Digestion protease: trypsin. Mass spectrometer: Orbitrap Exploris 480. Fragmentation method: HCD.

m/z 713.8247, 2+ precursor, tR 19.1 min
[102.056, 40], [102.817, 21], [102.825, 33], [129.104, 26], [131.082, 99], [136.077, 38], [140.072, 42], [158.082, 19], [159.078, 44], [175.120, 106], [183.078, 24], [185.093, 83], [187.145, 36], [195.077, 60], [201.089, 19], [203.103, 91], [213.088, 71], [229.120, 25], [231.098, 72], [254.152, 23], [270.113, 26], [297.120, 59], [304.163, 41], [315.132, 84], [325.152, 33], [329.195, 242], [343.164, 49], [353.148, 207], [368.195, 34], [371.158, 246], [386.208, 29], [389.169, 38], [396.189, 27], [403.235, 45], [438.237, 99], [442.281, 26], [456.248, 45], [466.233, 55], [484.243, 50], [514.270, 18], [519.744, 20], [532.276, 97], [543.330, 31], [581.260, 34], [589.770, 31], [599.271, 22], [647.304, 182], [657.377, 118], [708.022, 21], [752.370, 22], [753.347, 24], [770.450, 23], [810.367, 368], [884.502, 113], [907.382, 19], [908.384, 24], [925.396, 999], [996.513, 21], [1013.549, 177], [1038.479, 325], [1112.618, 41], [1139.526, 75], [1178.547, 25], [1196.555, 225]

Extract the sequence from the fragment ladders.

The neutral mass calculated from the precursor m/z 713.8247 and charge 2+ is 1425.635 Da.

y ladder as read from the C-terminus, with water plus a proton (19.018) as the base:
y1 175.120: +156.102 = R
y2 304.163: +129.043 = E
y3 403.235: +99.072 = V
y4 532.276: +129.041 = E
y5 647.304: +115.028 = D
y6 810.367: +163.063 = Y
y7 925.396: +115.029 = D
y8 1038.479: +113.083 = L/I
y9 1139.526: +101.047 = T
y10 1196.555: +57.029 = G
Difference between MH+ and the last y ion: 230.09 = possibly E + T

b ions in order from the N-terminus, measured from a proton (1.007):
b2 231.098: +230.091 = possibly E + T, or M + V
b4 389.169: +158.071 = possibly A + S, or G + T

Reading, N- to C-terminus: {230.091}GTLDYDEVER (unresolved stretches are given as masses). Leu and Ile weigh the same, so both are written L.

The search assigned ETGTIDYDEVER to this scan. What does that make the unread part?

Gap 230.091 -> ET (230.090)
The peptide's calculated mass is 1425.626 Da.

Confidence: very high
Fragment matches:
m/z 102.06: a1
m/z 131.08: int(TG-CO)
m/z 136.08: imm Y
m/z 159.08: int(TG)
m/z 175.12: y1
m/z 203.10: a2
m/z 213.09: b2-H2O
m/z 229.12: int(ID)
m/z 231.10: b2
m/z 270.11: b3-H2O
m/z 304.16: y2
m/z 371.16: b4-H2O
m/z 386.21: y3-NH3
m/z 389.17: b4
m/z 403.24: y3
m/z 484.24: b5-H2O
m/z 514.27: y4-H2O
m/z 519.74: y8++
m/z 532.28: y4
m/z 589.77: y10-H2O++
m/z 599.27: b6-H2O
m/z 647.30: y5
m/z 810.37: y6
m/z 907.38: y7-H2O
m/z 925.40: y7
m/z 1038.48: y8
m/z 1139.53: y9
m/z 1178.55: y10-H2O
m/z 1196.56: y10
Likely also present: EANVENINTIPGR (2+, m/z 713.87): b2 201.09, b3 315.13, y3 329.20, y4 442.28, y5 543.33, y6 657.38, y8 884.50, y9 1013.55, y10 1112.62